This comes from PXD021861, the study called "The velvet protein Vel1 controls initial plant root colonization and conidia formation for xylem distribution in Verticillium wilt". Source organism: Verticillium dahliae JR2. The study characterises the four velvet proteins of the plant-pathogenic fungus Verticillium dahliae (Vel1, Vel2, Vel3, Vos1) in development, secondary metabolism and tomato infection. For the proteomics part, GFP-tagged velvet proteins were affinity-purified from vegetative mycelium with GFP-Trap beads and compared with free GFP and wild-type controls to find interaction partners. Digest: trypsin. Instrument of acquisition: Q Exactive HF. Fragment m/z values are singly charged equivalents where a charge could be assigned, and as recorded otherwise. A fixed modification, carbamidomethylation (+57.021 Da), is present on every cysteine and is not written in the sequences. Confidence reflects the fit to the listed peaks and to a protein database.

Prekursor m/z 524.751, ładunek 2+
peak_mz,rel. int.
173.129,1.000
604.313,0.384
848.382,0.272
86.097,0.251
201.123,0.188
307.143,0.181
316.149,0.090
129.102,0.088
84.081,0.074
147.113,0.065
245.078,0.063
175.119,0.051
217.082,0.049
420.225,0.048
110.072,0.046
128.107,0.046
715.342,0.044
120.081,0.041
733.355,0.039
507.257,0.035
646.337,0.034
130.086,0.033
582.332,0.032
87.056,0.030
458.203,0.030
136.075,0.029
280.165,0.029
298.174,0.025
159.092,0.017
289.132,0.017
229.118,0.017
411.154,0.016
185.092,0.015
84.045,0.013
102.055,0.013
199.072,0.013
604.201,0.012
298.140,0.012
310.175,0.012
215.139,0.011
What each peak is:
- 147.11: y1 +K
- 307.14: y2 +C
- 420.23: y3 +L
- 507.26: y4 +S
- 604.31: y5 +P
- 733.36: y6 +E
- 848.38: y7 +D
- 201.12: b2 +SI
- 316.15: b3 +D
- 129.10: y1-H2O
- 130.09: y1-NH3
- 289.13: y2-H2O
- 715.34: y6-H2O
- 298.14: b3-H2O
- 173.13: a2
- 185.09: int PS
- 217.08: int DE-CO
- 229.12: int ID
- 245.08: int DE
- 280.17: int PSL-H2O
- 298.17: int PSL
- 458.20: int PSLC
- 84.05: immonium E-H2O
- 84.08: immonium K-NH3
- 86.10: immonium L/I
- 102.06: immonium E
Proposed peptide: SIDEPSLCK (very high)
Modified residues: only the fixed ones | Formula: C43H73N11O17S | Calculated mass: 1047.4907 Da | Intensity explained: 89% | Backbone bonds with an ion: 7 of 8 | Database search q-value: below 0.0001 | Observed mass: 1047.487 Da | Order not shown by the fragments: S1-I2